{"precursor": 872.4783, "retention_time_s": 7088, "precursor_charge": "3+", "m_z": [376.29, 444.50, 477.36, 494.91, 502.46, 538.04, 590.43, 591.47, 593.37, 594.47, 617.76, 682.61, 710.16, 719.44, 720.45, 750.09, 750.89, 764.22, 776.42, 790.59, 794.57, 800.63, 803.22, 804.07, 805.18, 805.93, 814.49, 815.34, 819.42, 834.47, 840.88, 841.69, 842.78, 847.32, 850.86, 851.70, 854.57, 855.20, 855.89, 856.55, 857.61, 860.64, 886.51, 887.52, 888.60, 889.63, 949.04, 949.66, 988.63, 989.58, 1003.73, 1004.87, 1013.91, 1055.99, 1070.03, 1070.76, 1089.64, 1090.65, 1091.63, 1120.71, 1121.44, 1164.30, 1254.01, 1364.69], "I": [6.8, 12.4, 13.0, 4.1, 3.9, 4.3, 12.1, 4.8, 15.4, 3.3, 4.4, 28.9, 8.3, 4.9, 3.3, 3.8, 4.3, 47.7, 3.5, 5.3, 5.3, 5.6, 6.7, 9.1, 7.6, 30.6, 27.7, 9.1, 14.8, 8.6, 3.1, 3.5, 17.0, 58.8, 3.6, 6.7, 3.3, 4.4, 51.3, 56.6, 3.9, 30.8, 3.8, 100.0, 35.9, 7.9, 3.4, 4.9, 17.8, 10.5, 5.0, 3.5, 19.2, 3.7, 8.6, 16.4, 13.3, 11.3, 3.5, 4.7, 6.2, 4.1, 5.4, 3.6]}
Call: [TMT6plex]-LHIPIAEAC[Carbamidomethyl]EYTTPAELTK[TMT6plex]
P(correct): 99%
Other possibilities: none found
Modifications: a TMT 6/10/11-plex tag on the N-terminus, carbamidomethylation on C9 and a TMT 6/10/11-plex tag on K19
Chemical formula: C112[13C]8H193N25[15N]2O35S
Calculated monoisotopic mass: 2614.4082 Da
Intensity explained: 63%
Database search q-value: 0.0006
Protein: U3 small nucleolar RNA-associated protein 25 (PAPYR_2602, A0ABQ8UPP0)
Protein's organism: Paratrimastix pyriformis
Precursor neutral mass: 2614.413 Da
Stretches of unproven order: L1-I3, P4-E7, C9-Y11
Identified fragments: 376.29: y1, 477.36: y2, 590.43: y3, 719.44: y4, 790.59: y5, 887.52: y6, 444.50: y6++, 988.63: y7, 494.91: y7++, 1089.64: y8, 593.37: b3, 502.46: b7++, 538.04: b8++, 764.22: b11++, 814.49: b12++, 949.04: b15++, 1013.91: b16++, 1070.03: b17++, 1120.71: b18++, 1364.69: y10-NH3, 856.55: b6-H2O, 855.89: b13-H2O++, 682.61: b10++ or y10-H2O++, 591.47: y3 iso1, 594.47: b3 iso1, 857.61: b6-H2O iso1, 888.60: y6 iso1, 989.58: y7 iso1, 1090.65: y8 iso1

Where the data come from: Taxon: Paratrimastix pyriformis. The sample: material: cells; tmt channels: differential centrifugation subcellular fractions (LOPIT). For digestion, trypsin was used. MS2 spectra: CID, acquired on Orbitrap Fusion. Fragment masses are of low resolution, good to about 0.5 m/z.